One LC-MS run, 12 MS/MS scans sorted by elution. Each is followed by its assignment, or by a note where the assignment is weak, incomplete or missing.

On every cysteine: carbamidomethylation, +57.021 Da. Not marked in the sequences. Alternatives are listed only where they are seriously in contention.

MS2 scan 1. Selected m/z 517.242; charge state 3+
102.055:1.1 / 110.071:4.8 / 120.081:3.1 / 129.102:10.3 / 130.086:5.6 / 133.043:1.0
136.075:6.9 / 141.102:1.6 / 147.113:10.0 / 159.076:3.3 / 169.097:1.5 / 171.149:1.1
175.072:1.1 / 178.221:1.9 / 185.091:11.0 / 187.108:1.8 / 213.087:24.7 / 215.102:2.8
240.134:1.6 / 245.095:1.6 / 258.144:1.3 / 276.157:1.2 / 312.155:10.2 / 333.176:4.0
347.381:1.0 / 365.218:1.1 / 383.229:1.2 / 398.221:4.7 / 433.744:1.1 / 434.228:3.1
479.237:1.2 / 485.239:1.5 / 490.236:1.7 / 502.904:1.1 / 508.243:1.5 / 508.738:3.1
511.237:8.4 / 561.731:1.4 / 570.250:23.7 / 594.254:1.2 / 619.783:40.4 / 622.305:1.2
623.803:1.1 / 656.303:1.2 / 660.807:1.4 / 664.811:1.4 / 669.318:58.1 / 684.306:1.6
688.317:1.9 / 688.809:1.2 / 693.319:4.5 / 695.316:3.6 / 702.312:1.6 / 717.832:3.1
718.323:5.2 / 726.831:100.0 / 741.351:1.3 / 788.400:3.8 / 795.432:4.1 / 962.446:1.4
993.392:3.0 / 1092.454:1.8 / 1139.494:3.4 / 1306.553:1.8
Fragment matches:
m/z 147.113: y1
m/z 276.157: y2
m/z 333.176: y3
m/z 434.228: y4
m/z 594.254: y5
m/z 490.236: y8++
m/z 1139.494: y9
m/z 570.250: y9++
m/z 619.783: y10++
m/z 669.318: y11++
m/z 726.831: y12++
m/z 213.087: b2
m/z 312.155: b3
m/z 702.312: b12++
m/z 129.102: y1-H2O
m/z 130.086: y1-NH3
m/z 258.144: y2-H2O
m/z 561.731: y9-NH3++
m/z 660.807: y11-NH3++
m/z 717.832: y12-H2O++
m/z 718.323: y12-NH3++
m/z 185.091: a2
m/z 511.237: parent-H2O+++
m/z 159.076: TG internal
m/z 187.108: DV-CO internal
m/z 215.102: DV internal
m/z 102.055: imm. E
m/z 133.043: imm. C(cam)
Interpretation: PDVVCQRTCTGEK (prob. 99%)
Bonds covered: 10 of 12

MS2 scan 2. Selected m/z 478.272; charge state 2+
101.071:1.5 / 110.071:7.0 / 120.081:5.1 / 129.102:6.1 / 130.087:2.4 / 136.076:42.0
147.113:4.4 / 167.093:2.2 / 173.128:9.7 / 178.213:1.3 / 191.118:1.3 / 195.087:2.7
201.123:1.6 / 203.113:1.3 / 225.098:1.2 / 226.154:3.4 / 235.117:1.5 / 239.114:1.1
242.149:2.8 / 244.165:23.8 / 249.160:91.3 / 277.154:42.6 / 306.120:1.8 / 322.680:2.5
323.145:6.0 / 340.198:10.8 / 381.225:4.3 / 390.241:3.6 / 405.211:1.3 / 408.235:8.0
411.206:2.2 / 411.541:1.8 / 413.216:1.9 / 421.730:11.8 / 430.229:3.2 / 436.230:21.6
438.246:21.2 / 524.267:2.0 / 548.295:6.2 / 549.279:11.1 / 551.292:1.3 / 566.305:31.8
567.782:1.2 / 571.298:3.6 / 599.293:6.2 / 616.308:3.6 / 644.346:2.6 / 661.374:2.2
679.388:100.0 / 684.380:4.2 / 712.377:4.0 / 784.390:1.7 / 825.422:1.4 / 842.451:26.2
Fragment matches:
m/z 147.113: y1
m/z 244.165: y2
m/z 381.225: y3
m/z 438.246: y4
m/z 566.305: y5
m/z 679.388: y6
m/z 340.198: y6++
m/z 842.451: y7
m/z 421.730: y7++
m/z 277.154: b2
m/z 390.241: b3
m/z 712.377: b6
m/z 129.102: y1-H2O
m/z 130.087: y1-NH3
m/z 226.154: y2-H2O
m/z 549.279: y5-NH3
m/z 825.422: y7-NH3
m/z 413.216: y7-NH3++
m/z 249.160: a2
m/z 684.380: a6
m/z 167.093: GH-CO internal
m/z 195.087: GH internal
m/z 235.117: HP internal
m/z 242.149: LQ internal
m/z 323.145: QGH internal
m/z 405.211: YLQ internal
m/z 436.230: LQGH internal
m/z 101.071: imm. Q
m/z 110.071: imm. H
m/z 136.076: imm. Y
Interpretation: LYLQGHPK (prob. 99%)
Bonds covered: 7 of 7

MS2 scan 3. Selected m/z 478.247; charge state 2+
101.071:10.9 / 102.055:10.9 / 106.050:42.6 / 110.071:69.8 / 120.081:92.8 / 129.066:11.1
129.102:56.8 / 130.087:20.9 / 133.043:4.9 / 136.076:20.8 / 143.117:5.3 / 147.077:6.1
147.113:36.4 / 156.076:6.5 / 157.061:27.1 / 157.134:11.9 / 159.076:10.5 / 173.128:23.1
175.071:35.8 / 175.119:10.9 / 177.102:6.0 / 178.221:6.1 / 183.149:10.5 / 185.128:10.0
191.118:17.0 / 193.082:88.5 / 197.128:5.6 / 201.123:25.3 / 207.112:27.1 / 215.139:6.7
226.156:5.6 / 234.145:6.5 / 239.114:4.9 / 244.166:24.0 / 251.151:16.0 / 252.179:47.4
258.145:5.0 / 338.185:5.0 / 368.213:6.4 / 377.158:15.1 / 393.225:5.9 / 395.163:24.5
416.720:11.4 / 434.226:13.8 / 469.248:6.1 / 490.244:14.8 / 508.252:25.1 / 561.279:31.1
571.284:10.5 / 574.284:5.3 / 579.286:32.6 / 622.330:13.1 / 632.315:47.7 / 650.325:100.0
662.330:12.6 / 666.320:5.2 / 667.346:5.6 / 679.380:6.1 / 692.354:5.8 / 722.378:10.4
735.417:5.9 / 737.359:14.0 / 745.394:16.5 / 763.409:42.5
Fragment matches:
m/z 106.050: y1
m/z 193.082: y2
m/z 395.163: b3
m/z 508.252: b4
m/z 579.286: b5
m/z 650.325: b6
m/z 763.409: b7
m/z 175.071: y2-H2O
m/z 377.158: b3-H2O
m/z 490.244: b4-H2O
m/z 561.279: b5-H2O
m/z 632.315: b6-H2O
m/z 745.394: b7-H2O
m/z 416.720: b8-H2O++
m/z 102.055: a1
m/z 622.330: a6
m/z 735.417: a7
m/z 157.134: LA-CO internal
m/z 173.128: LS-CO internal
m/z 185.128: LA internal
m/z 201.123: LS internal
m/z 251.151: HL internal
m/z 393.225: HLAA internal
m/z 101.071: imm. Q
m/z 110.071: imm. H
Interpretation: EQHLAALSS (prob. 99%)
Bonds covered: 6 of 8

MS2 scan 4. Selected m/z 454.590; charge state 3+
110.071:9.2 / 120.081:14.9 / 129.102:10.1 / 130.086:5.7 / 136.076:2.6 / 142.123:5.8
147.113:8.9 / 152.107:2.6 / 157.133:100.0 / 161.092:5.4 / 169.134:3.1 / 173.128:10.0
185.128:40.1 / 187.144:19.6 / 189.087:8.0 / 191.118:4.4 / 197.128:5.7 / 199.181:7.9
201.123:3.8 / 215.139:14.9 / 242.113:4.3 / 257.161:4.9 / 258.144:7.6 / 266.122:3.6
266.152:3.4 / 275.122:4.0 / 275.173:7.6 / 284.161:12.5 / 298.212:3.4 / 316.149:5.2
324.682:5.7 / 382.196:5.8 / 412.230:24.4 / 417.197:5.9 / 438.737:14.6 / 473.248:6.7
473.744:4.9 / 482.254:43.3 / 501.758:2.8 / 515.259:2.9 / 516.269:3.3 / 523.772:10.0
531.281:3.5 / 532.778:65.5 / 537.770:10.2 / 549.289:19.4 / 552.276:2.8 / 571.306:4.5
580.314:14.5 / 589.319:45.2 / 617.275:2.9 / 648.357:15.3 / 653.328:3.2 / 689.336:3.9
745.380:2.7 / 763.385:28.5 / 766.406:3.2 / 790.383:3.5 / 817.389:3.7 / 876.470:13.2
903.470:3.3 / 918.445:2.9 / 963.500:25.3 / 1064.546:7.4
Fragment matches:
m/z 147.113: y1
m/z 275.173: y2
m/z 412.230: y3
m/z 549.289: y4
m/z 648.357: y5
m/z 324.682: y5++
m/z 763.385: y6
m/z 382.196: y6++
m/z 876.470: y7
m/z 438.737: y7++
m/z 963.500: y8
m/z 482.254: y8++
m/z 1064.546: y9
m/z 532.778: y9++
m/z 589.319: y10++
m/z 185.128: b2
m/z 298.212: b3
m/z 129.102: y1-H2O
m/z 130.086: y1-NH3
m/z 257.161: y2-H2O
m/z 258.144: y2-NH3
m/z 531.281: y4-H2O
m/z 745.380: y6-H2O
m/z 473.248: y8-H2O++
m/z 473.744: y8-NH3++
m/z 523.772: y9-H2O++
m/z 580.314: y10-H2O++
m/z 157.133: a2
m/z 161.092: TS-CO internal
m/z 173.128: SL-CO internal
m/z 187.144: LT-CO internal
m/z 189.087: TS internal
m/z 197.128: LT-H2O internal
m/z 201.123: SL internal
m/z 215.139: LT internal
m/z 266.122: HQ internal
m/z 275.122: HH internal
m/z 316.149: SLD internal
m/z 417.197: TSLD internal
m/z 110.071: imm. H
Interpretation: ALLTSLDVHHQK (prob. 99%)
Bonds covered: 10 of 11

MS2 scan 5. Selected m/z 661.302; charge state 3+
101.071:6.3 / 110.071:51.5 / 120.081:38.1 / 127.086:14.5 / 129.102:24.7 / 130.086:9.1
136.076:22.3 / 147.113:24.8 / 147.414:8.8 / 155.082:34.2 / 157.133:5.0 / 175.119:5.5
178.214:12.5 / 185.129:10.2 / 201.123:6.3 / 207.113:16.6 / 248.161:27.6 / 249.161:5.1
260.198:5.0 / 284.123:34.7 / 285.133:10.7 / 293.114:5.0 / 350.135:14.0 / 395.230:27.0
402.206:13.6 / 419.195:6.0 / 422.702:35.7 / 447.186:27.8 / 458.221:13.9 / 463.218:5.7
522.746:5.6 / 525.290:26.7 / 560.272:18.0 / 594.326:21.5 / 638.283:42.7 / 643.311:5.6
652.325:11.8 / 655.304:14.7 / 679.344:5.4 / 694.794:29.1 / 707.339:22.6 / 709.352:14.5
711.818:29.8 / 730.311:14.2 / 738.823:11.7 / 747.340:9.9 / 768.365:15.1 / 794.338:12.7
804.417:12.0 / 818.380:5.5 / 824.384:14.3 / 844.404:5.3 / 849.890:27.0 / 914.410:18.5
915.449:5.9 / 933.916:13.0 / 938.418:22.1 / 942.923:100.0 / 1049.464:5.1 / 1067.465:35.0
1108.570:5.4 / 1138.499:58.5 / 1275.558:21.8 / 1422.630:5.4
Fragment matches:
m/z 147.113: y1
m/z 248.161: y2
m/z 395.230: y3
m/z 594.326: y5
m/z 709.352: y6
m/z 824.384: y7
m/z 938.418: y8
m/z 1067.465: y9
m/z 1138.499: y10
m/z 1275.558: y11
m/z 638.283: y11++
m/z 1422.630: y12
m/z 711.818: y12++
m/z 768.365: y13++
m/z 849.890: y14++
m/z 914.410: y15++
m/z 942.923: y16++
m/z 155.082: b2
m/z 284.123: b3
m/z 447.186: b4
m/z 560.272: b5
m/z 707.339: b6
m/z 844.404: b7
m/z 422.702: b7++
m/z 458.221: b8++
m/z 522.746: b9++
m/z 694.794: b12++
m/z 730.311: b13++
m/z 794.338: b14++
m/z 129.102: y1-H2O
m/z 130.086: y1-NH3
m/z 1049.464: y9-H2O
m/z 933.916: y16-H2O++
m/z 127.086: a2
m/z 419.195: a4
m/z 679.344: a6
m/z 655.304: parent-H2O+++
m/z 285.133: FH internal
m/z 293.114: EY internal
m/z 350.135: GEY internal
m/z 463.218: GEYI internal
m/z 101.071: imm. Q
m/z 110.071: imm. H
m/z 120.081: imm. F
m/z 136.076: imm. Y
m/z 249.161: y2 M+1
Interpretation: PGEYIFHAENDDAQFTK (prob. 99%)
Bonds covered: 16 of 16

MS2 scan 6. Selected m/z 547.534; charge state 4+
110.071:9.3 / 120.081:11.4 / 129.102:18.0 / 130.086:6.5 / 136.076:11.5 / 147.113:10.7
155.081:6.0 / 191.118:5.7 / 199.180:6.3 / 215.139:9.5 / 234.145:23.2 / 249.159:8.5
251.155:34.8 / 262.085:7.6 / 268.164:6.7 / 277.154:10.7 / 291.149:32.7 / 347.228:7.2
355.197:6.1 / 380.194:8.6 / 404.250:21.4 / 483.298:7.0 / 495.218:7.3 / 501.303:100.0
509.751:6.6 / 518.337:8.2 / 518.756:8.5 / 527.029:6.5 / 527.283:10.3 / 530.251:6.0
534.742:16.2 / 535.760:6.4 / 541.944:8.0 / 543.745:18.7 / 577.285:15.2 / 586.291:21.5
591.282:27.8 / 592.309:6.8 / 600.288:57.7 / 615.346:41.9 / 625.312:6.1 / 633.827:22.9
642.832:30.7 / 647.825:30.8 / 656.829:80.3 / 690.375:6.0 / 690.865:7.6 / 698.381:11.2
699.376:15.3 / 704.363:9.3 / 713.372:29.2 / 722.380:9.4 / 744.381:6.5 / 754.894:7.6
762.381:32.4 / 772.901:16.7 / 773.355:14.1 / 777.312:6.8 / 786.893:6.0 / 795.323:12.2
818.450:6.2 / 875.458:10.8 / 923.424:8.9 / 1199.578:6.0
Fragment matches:
m/z 147.113: y1
m/z 234.145: y2
m/z 347.228: y3
m/z 404.250: y4
m/z 501.303: y5
m/z 251.155: y5++
m/z 615.346: y6
m/z 762.381: y7
m/z 875.458: y8
m/z 380.194: b3
m/z 495.218: b4
m/z 795.323: b7
m/z 923.424: b8
m/z 543.745: b9++
m/z 1199.578: b10
m/z 600.288: b10++
m/z 656.829: b11++
m/z 713.372: b12++
m/z 786.893: b13++
m/z 129.102: y1-H2O
m/z 130.086: y1-NH3
m/z 483.298: y5-H2O
m/z 698.381: y7-CH4SO
m/z 777.312: b7-H2O
m/z 534.742: b9-H2O++
m/z 591.282: b10-H2O++
m/z 647.825: b11-H2O++
m/z 704.363: b12-H2O++
m/z 215.139: a2
m/z 155.081: PG internal
m/z 249.159: YL-CO internal
m/z 262.085: M[+15.9949]N internal
m/z 268.164: PGI internal
m/z 277.154: YL internal
m/z 355.197: PGIS internal
m/z 518.337: KYLI internal
m/z 110.071: imm. H
m/z 136.076: imm. Y
Interpretation: ELHDN[+0.9840]GQKYLIIM[+15.9949]NPGISK (prob. 80%); alternatively ELHDNGQ[+0.9840]KYLIIM[+15.9949]NPGISK (prob. 15%)
Localization is not certain.

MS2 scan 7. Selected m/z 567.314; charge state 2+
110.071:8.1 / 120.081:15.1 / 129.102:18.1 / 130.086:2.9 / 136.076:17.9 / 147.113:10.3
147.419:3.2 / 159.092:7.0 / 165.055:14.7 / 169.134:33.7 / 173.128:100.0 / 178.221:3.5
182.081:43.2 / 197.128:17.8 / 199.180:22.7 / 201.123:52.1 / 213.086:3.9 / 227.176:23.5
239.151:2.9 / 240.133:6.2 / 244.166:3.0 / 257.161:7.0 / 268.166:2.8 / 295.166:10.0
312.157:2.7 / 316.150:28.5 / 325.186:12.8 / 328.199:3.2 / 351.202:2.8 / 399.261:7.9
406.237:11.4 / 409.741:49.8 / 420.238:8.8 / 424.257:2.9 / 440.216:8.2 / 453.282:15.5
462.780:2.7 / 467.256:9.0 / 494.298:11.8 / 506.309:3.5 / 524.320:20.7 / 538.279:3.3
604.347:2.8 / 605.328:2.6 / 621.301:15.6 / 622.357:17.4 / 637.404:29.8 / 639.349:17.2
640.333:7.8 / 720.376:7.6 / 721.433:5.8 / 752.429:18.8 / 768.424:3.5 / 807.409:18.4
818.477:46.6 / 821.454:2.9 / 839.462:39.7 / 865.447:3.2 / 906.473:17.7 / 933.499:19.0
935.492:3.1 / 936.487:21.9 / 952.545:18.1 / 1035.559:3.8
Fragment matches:
m/z 182.081: y1
m/z 295.166: y2
m/z 494.298: y4
m/z 622.357: y5
m/z 818.477: y7
m/z 409.741: y7++
m/z 933.499: y8
m/z 467.256: y8++
m/z 201.123: b2
m/z 316.150: b3
m/z 640.333: b6
m/z 768.424: b7
m/z 839.462: b8
m/z 420.238: b8++
m/z 952.545: b9
m/z 605.328: y5-NH3
m/z 821.454: b8-H2O
m/z 173.128: a2
m/z 169.134: PV-CO internal
m/z 197.128: PV internal
m/z 213.086: DP internal
m/z 257.161: QK internal
m/z 312.157: DPV internal
m/z 325.186: PVQ internal
m/z 328.199: QKA internal
m/z 440.216: DPVQ internal
m/z 453.282: PVQK internal
m/z 524.320: PVQKA internal
m/z 637.404: PVQKAL internal
m/z 136.076: imm. Y
Interpretation: SLDPVQKALY (prob. 99%)
Bonds covered: 7 of 9

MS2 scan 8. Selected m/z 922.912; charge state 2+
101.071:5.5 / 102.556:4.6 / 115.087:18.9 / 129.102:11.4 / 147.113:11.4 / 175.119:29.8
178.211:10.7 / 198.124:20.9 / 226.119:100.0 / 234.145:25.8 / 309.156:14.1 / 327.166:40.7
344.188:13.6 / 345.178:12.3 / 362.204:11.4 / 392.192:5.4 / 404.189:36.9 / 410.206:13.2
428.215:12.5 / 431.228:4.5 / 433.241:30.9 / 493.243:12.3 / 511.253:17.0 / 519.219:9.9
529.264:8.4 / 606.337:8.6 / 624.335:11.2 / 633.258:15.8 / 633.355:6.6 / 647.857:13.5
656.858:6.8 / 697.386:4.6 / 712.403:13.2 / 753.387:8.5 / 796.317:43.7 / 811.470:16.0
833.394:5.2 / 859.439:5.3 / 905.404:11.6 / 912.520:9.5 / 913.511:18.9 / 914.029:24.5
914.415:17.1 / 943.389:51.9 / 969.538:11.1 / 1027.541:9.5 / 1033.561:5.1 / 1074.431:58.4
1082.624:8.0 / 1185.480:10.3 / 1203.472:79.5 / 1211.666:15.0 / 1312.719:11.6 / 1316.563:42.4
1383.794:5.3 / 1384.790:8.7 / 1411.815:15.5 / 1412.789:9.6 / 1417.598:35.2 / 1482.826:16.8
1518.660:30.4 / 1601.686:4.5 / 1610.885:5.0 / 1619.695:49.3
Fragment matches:
m/z 175.119: y1
m/z 404.189: y3
m/z 519.219: y4
m/z 633.258: y5
m/z 796.317: y6
m/z 943.389: y7
m/z 1074.431: y8
m/z 1203.472: y9
m/z 1316.563: y10
m/z 1417.598: y11
m/z 1518.660: y12
m/z 1619.695: y13
m/z 226.119: b2
m/z 327.166: b3
m/z 428.215: b4
m/z 529.264: b5
m/z 1185.480: y9-H2O
m/z 1601.686: y13-H2O
m/z 309.156: b3-H2O
m/z 410.206: b4-H2O
m/z 511.253: b5-H2O
m/z 624.335: b6-H2O
m/z 753.387: b7-H2O
m/z 198.124: a2
m/z 101.071: imm. Q
Interpretation: PQTTTLEMFYNDNDR (prob. 99%)
Bonds covered: 12 of 14

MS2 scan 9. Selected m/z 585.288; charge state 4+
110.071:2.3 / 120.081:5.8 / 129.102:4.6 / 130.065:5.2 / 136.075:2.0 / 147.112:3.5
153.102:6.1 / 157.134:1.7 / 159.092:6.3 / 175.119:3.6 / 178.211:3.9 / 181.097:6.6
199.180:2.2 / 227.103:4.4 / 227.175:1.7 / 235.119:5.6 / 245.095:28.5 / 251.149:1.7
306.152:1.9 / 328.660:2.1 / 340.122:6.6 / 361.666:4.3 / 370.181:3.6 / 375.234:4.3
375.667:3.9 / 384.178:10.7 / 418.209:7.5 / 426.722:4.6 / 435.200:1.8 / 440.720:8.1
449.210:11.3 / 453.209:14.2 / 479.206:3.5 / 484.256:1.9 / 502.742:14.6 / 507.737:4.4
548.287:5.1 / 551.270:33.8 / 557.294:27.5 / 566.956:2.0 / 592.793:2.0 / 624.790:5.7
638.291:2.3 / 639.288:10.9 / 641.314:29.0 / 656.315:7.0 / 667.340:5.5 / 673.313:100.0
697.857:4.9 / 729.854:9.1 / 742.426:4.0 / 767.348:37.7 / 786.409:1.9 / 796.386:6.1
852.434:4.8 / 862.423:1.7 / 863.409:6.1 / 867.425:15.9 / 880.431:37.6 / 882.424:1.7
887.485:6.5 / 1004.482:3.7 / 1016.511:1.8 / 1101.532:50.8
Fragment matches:
m/z 175.119: y1
m/z 375.234: y3
m/z 667.340: y5
m/z 796.386: y6
m/z 867.425: y7
m/z 1004.482: y8
m/z 502.742: y8++
m/z 1101.532: y9
m/z 551.270: y9++
m/z 624.790: y10++
m/z 673.313: y11++
m/z 449.210: y11+++
m/z 729.854: y12++
m/z 786.409: y13++
m/z 340.122: b3
m/z 453.209: b4
m/z 639.288: b5
m/z 767.348: b6
m/z 384.178: b6++
m/z 880.431: b7
m/z 440.720: b7++
m/z 592.793: y10-CH4SO++
m/z 641.314: y11-CH4SO++
m/z 697.857: y12-CH4SO++
m/z 435.200: b4-H2O
m/z 375.667: b6-NH3++
m/z 862.423: b7-H2O
m/z 863.409: b7-NH3
m/z 852.434: a7
m/z 199.180: LL-CO internal
m/z 227.175: LL internal
m/z 235.119: PH internal
m/z 245.095: PM[+15.9949] internal
m/z 251.149: HL internal
m/z 306.152: PHA internal
m/z 479.206: PM[+15.9949]PH internal
m/z 110.071: imm. H
m/z 136.075: imm. Y
m/z 159.092: imm. W
Interpretation: DSHLWQLLPM[+15.9949]PHAEYEVTR (prob. 99%)
Bonds covered: 14 of 18

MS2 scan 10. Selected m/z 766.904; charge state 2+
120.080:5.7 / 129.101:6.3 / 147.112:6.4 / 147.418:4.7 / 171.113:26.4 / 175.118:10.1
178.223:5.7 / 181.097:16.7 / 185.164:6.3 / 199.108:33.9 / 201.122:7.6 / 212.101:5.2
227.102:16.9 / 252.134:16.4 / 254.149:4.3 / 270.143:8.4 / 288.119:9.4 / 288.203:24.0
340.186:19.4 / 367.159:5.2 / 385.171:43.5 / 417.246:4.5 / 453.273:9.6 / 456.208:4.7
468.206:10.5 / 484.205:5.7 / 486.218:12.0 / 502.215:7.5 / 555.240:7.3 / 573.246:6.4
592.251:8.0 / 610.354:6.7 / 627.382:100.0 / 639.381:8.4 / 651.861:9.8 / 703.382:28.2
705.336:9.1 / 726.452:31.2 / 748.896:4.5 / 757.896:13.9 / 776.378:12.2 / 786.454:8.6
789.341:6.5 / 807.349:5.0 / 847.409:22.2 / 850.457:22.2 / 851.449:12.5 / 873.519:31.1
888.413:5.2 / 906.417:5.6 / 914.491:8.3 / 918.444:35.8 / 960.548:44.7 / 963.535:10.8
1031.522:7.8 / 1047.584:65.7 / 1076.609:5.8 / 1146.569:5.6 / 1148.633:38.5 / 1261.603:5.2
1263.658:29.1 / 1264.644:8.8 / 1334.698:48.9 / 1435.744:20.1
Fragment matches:
m/z 175.118: y1
m/z 288.203: y2
m/z 417.246: y3
m/z 627.382: y5
m/z 726.452: y6
m/z 873.519: y7
m/z 960.548: y8
m/z 1047.584: y9
m/z 1148.633: y10
m/z 1263.658: y11
m/z 1334.698: y12
m/z 1435.744: y13
m/z 199.108: b2
m/z 270.143: b3
m/z 385.171: b4
m/z 486.218: b5
m/z 573.246: b6
m/z 807.349: b8
m/z 906.417: b9
m/z 610.354: y5-NH3
m/z 181.097: b2-H2O
m/z 252.134: b3-H2O
m/z 367.159: b4-H2O
m/z 468.206: b5-H2O
m/z 555.240: b6-H2O
m/z 789.341: b8-H2O
m/z 888.413: b9-H2O
m/z 171.113: a2
m/z 757.896: parent-H2O++
m/z 288.119: TAD internal
m/z 340.186: PLE internal
m/z 453.273: PLEL internal
m/z 120.080: imm. F
m/z 1264.644: y11 M+1
Interpretation: PTADTSSFVPLELR (prob. 99%)
Bonds covered: 12 of 13

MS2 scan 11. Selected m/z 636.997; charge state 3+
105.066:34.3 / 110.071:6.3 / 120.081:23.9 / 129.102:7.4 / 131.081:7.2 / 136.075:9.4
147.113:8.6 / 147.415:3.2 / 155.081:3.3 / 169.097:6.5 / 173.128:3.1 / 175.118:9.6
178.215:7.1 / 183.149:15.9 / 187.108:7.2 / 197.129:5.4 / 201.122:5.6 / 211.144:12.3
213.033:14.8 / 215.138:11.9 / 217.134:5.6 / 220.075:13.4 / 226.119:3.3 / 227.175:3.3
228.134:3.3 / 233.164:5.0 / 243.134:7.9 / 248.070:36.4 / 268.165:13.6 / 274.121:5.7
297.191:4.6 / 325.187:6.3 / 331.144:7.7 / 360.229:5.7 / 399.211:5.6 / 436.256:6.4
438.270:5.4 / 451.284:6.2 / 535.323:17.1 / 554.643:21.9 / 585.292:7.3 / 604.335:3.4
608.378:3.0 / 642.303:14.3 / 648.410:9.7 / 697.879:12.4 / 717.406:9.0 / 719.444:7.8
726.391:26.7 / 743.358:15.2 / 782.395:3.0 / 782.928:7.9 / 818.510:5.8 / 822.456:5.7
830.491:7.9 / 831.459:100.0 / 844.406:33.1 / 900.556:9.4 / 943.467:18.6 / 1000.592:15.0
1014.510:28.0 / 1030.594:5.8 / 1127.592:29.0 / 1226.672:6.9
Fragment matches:
m/z 175.118: y1
m/z 399.211: y3
m/z 585.292: y4
m/z 642.303: y5
m/z 743.358: y6
m/z 844.406: y7
m/z 943.467: y8
m/z 1014.510: y9
m/z 1127.592: y10
m/z 1226.672: y11
m/z 697.879: y13++
m/z 782.395: b8
m/z 268.165: PLG internal
m/z 331.144: GWS internal
m/z 110.071: imm. H
Interpretation: CPLGSPAVLAVTTGWSHR (prob. 98%)
Bonds covered: 11 of 17

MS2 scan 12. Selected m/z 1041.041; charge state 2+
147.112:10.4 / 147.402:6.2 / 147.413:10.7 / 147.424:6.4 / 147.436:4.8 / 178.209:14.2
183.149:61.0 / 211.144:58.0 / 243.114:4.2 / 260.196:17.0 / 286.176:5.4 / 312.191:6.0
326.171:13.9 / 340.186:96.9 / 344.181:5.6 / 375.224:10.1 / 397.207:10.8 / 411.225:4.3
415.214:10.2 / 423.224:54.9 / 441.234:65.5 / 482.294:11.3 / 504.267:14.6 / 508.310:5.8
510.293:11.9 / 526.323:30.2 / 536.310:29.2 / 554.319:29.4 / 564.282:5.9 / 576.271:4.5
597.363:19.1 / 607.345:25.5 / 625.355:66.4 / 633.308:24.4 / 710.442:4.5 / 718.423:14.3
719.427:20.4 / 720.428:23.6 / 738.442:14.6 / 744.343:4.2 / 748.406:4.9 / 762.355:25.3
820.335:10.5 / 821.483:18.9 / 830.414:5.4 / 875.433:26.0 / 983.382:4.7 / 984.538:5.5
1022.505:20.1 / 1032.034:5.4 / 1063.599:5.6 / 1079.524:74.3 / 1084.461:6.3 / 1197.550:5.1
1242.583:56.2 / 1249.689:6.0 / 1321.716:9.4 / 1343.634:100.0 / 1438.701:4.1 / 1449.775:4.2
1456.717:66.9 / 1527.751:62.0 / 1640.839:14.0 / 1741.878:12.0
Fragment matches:
m/z 147.112: y1
m/z 260.196: y2
m/z 375.224: y3
m/z 504.267: y4
m/z 633.308: y5
m/z 762.355: y6
m/z 875.433: y7
m/z 1022.505: y8
m/z 1079.524: y9
m/z 1242.583: y10
m/z 1343.634: y11
m/z 1456.717: y12
m/z 1527.751: y13
m/z 1640.839: y14
m/z 1741.878: y15
m/z 211.144: b2
m/z 340.186: b3
m/z 441.234: b4
m/z 554.319: b5
m/z 625.355: b6
m/z 738.442: b7
m/z 744.343: y6-H2O
m/z 1438.701: y12-H2O
m/z 423.224: b4-H2O
m/z 536.310: b5-H2O
m/z 607.345: b6-H2O
m/z 720.428: b7-H2O
m/z 821.483: b8-H2O
m/z 984.538: b9-H2O
m/z 183.149: a2
m/z 312.191: a3
m/z 526.323: a5
m/z 597.363: a6
m/z 710.442: a7
m/z 1032.034: parent-H2O++
m/z 286.176: TLA internal
m/z 326.171: LET-H2O internal
m/z 344.181: LET internal
m/z 415.214: ETLA internal
Interpretation: PLETLALTYGFLEEEDLK (prob. 99%)
Bonds covered: 16 of 17

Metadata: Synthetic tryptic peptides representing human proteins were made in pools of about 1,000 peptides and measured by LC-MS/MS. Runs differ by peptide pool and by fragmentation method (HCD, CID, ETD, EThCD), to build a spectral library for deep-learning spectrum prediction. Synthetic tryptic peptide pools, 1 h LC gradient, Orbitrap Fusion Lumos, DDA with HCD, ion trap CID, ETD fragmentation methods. Conditions of this sample: run type: standard; material: synthetic tryptic peptide pool. Acquired with HCD fragmentation. Material: synthetic peptides.